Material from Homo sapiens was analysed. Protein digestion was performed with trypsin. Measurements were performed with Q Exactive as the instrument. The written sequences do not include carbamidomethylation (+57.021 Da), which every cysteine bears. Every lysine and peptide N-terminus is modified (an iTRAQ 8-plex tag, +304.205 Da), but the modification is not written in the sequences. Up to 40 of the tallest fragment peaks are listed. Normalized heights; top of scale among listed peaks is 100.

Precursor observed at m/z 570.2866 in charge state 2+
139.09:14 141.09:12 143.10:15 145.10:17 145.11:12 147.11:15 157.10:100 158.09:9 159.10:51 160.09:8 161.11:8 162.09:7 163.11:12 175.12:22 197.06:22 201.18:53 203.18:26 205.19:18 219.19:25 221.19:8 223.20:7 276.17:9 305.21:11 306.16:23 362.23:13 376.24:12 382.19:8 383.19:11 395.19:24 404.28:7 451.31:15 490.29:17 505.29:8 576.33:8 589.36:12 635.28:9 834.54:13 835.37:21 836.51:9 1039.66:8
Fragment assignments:
  175.12 y1 +R
  306.16 y2 +M
  635.28 y5 +AEE
  505.29 b2 +AE
  576.33 b3 +A
  158.09 y1-NH3
  305.21 cleaved tag
Match: AEAEEMR
Confidence: fair, 80%